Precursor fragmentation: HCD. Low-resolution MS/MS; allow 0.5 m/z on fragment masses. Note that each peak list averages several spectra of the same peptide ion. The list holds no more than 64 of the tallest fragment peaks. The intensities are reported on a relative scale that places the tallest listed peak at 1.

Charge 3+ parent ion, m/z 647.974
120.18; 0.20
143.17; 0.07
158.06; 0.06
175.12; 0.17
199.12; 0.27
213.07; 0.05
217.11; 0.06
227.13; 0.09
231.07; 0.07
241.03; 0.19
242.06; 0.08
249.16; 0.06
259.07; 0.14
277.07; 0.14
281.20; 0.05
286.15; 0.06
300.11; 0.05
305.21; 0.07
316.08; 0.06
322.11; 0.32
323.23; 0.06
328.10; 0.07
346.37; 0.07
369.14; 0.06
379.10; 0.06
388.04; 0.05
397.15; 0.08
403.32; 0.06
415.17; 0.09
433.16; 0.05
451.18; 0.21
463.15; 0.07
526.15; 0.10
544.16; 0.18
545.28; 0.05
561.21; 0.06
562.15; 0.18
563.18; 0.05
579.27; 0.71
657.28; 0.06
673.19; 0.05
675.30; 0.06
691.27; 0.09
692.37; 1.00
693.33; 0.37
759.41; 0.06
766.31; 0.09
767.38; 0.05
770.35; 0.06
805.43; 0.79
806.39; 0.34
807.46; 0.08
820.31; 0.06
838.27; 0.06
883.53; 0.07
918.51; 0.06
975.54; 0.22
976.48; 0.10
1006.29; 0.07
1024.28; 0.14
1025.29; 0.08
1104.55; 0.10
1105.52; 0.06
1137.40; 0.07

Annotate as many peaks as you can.
y1 (175.12) | y2 (322.11) | y3 (451.18) | y4 (579.27) | y5 (692.37) | y6 (805.43) | y6^2 (403.32) | y7 (918.51) | y8 (975.54) | y9 (1104.55) | b2 (259.07) | b5 (562.15) | b7 (838.27) | b9 (1024.28) | b10 (1137.40) | y1-NH3 (158.06) | y2-NH3 (305.21) | y4-H2O (561.21) | y5-NH3 (675.30) | b2-H2O (241.03) | b3-H2O (328.10) | b4-H2O (415.17) | b5-H2O (544.16) | b7-H2O (820.31) | b9-H2O (1006.29) | a2 (231.07) | b6-H2O or y11^2 (691.27) | F immonium (120.18) | b5-H2O+i (545.28) | b5+i (563.18) | y5+i (693.33) | y6+i (806.39) | y8+i (976.48) | b9+i (1025.29) | y9+i (1105.52)

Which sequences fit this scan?
* EESSEFEEGIILQEFR (0.99)

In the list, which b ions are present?
b2, b5, b7, b9 and b10.

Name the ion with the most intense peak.
The peak at m/z 692.37 is the ion y5, which here means the last 5 residues (LQEFR), charge 1+.

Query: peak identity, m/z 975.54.
The peak at m/z 975.54 is y8: the last 8 residues (GIILQEFR), charge 1+.

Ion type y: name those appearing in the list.
y1, y2, y3, y4, y5, y6, y7, y8 and y9.